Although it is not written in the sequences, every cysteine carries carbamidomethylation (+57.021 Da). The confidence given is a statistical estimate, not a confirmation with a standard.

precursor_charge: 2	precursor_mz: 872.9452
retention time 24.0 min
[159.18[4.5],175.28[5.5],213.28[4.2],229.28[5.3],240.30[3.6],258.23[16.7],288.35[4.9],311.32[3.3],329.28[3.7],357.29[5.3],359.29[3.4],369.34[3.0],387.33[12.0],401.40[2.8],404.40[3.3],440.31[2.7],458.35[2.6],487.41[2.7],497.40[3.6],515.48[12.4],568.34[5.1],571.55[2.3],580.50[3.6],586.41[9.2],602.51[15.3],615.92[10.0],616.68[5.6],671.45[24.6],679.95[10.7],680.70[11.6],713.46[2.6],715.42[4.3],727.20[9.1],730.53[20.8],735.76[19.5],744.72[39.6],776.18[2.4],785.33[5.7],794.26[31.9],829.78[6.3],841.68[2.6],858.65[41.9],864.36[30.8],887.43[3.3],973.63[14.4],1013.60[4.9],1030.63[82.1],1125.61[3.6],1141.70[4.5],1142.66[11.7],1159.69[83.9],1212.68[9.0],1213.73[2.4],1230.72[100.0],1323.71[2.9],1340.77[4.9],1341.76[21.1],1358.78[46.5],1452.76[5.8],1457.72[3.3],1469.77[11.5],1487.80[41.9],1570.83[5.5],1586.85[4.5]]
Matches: {"SAVEQAEGDKQSNIIR": "99%"}
Modified residues: none; Observed mass: 1743.876 Da; Stretches of unproven order: none
Fragment assignments:
y11	1230.72
y10	1159.69
y9	1030.63
y12	1358.78
y7	858.65
y13	1487.80
y13^2+	744.72
y14^2+	794.26
parent-H2O^2+	864.36
y12-NH3	1341.76
y6	730.53
y13-H2O^2+	735.76
b3	258.23
y5	602.51
y8	973.63
y4	515.48
b4	387.33
y10-NH3	1142.66
y13-H2O	1469.77
y12^2+	679.95
y11^2+ or b12^2+	615.92
b6	586.41
b12-H2O	1212.68
y15^2+	829.78
b15	1570.83
y1	175.28
b6-H2O	568.34
y12-H2O	1340.77
y9-NH3	1013.60
y2	288.35
y14	1586.85
b2	159.18
y10-H2O	1141.70
b7	715.42
b3-H2O	240.30
y10^2+	580.50
b11-H2O	1125.61
a4	359.29
b14	1457.72
b9	887.43
b4-H2O	369.34
y3	401.40
y6-NH3	713.46
y7-NH3	841.68
y10-H2O^2+	571.55

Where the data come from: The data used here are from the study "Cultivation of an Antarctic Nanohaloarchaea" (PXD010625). The study cultivates the Antarctic nanohaloarchaeon Candidatus Nanohaloarchaeum antarcticus and shows it depends on the haloarchaeal host Halorubrum lacusprofundi. Proteomics of an enrichment co-culture rich in the nanohaloarchaeon assessed its metabolic pathways and the very large SPEARE protein. Protein from one culture was separated by gel electrophoresis into molecular-weight slices, and each slice was analysed. Experimental condition: run type: fraction series; organism: Candidatus Nanohaloarchaeum antarcticus with Halorubrum lacusprofundi (enrichment co-culture); material: cells (whole cell protein extract); extract: SDS-PAGE gel slice, in-gel trypsin digest; fraction: gel slice below 52 kDa. Protease: trypsin. Instrument used: Orbitrap Fusion Lumos. Fragments were measured at unit resolution, so match them within 0.5 m/z.